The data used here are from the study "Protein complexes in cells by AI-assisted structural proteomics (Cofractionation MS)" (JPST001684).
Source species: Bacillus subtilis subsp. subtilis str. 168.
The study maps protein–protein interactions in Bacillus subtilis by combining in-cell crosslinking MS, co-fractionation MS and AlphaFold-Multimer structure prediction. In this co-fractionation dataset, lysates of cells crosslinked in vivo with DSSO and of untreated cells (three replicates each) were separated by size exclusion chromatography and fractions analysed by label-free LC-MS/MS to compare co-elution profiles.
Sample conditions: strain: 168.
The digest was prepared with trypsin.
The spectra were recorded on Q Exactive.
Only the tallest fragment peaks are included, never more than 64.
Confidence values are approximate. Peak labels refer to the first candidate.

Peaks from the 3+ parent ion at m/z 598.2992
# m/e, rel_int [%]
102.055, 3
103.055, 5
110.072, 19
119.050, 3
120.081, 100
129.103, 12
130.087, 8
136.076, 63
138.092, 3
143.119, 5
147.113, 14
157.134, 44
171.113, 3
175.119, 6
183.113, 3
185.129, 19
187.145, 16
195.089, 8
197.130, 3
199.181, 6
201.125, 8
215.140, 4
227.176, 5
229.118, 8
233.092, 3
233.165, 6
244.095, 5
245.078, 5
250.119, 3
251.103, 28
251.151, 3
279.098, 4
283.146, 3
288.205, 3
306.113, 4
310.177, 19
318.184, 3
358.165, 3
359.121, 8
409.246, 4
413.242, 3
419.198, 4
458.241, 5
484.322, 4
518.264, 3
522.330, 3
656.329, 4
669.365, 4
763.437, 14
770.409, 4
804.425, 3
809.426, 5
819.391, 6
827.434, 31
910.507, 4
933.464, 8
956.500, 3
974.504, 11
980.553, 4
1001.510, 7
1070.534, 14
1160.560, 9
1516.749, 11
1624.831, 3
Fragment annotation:
147.113  y1 +K
310.177  y2 +Y
409.246  y3 +V
522.330  y4 +L
669.365  y5 +M[Oxidation]
770.409  y6 +T
827.434  y7 +G
974.504  y8 +F
185.129  b2 +AL
413.242  b4 +LD
656.329  b6 +EN
819.391  b7 +Y
129.103  y1-18
130.087  y1-17
763.437  y7-64
809.426  y7-18
910.507  y8-64
956.500  y8-18
157.134  a2
199.181  LL-28 internal
201.125  LD-28 internal
227.176  LL internal
229.118  LD internal
244.095  EN internal
245.078  DE internal
306.113  GTM[Oxidation] internal
358.165  LDE internal
359.121  DEN internal
419.198  GTM[Oxidation]L internal
102.055  immonium E
120.081  immonium F
136.076  immonium Y
Top hit: ALLDENYFGTM[Oxidation]LVYK [high, 99%]
PTMs: oxidation on M11
Precursor mass error: +0.2 ppm
Matched intensity: 68%
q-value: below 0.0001
Residues whose order the peaks leave open: A1-L2, L3-D4, E5-N6